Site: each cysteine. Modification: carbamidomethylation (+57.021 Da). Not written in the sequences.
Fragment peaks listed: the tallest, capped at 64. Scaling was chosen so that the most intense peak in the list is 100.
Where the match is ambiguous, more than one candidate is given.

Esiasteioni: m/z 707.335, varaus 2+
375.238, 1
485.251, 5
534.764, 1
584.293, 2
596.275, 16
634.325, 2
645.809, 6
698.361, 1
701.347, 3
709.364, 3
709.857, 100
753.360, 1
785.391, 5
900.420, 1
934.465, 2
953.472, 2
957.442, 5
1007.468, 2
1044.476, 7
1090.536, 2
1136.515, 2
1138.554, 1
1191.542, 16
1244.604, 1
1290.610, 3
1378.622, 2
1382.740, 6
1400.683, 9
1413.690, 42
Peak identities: b10+ at 1136.515 | y9+ at 1090.536 | b9+ at 1007.468 | y8+ at 953.472 | y6+ at 753.360
Candidate: GHEHSIQFAEMK
Posterior probability: 0.90
Chemical formula: C61H92N18O19S | Matched intensity: 3% | Bond coverage: 5 of 11 | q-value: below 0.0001 | Protein: Tenascin (TNC, P24821) | Precursor neutral mass: 1412.655 Da | Order taken from the database: G1-E3, S5-I6, Q7-A9, M11-K12

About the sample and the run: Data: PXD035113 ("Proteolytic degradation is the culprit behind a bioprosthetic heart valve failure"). The sample derives from Homo sapiens. Proteolysis: trypsin. Acquired on maXis.